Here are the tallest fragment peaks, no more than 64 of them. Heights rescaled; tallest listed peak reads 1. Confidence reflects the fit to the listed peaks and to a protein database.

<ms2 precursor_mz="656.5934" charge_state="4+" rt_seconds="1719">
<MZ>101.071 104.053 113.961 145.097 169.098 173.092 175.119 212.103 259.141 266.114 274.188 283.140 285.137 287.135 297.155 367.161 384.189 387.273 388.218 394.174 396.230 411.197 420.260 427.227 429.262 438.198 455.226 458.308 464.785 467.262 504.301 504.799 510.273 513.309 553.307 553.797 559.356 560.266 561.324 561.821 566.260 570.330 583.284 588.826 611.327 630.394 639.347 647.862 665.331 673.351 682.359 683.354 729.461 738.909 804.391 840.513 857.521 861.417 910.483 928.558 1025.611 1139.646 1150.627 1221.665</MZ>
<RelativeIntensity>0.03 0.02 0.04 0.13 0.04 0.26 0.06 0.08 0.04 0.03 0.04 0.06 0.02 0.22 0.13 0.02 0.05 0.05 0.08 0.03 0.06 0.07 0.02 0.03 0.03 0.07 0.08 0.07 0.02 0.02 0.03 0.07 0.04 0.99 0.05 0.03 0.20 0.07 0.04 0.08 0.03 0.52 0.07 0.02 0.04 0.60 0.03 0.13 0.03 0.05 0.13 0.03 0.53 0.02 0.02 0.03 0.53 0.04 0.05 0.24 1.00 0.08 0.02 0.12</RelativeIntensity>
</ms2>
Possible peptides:
1. HFQLAGHKPYALIGGATGMIGDPSGK 90%
Molecular formula: C118H183N33O33S | Share of listed intensity explained: 7% | Bonds covered: 8 of 25 | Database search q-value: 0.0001 | Protein: Tyrosine--tRNA ligase (tyrS, F0RE61) | Protein positions: 57-82 | Organism: Cellulophaga lytica | Measured neutral mass: 2622.344 Da
Fragment assignments: {"Q immonium": 101.071, "M immonium": 104.053, "b2+": 285.137, "y4+": 388.218, "y6+": 560.266, "y7+": 673.351, "b12++": 682.359, "b13++": 738.909, "y8+": 804.391, "y9+": 861.417, "b18++": 910.483}
Probable second peptide in the scan: TANPAQVATAIVR (2+, m/z 656.37): b2+ 173.092, y1+ 175.119, y2+ 274.188, b3+ 287.135, b4+ 384.189, y3+ 387.273, b5+ 455.226, y4+ 458.308, y5+ 559.356, b6+ 583.284, y6+ 630.394, y7+ 729.461, y8+ 857.521, y9+ 928.558, y10+ 1025.611, y11+ 1139.646

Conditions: Species in the dataset: Cellulophaga lytica and Pseudosulfitobacter pseudonitzschiae. Experimental condition: material: cells from agar colonies; medium: RMAR agar (1.2% agar). Digestion: trypsin. Fragment spectra were generated by HCD and measured on Orbitrap Exploris 480.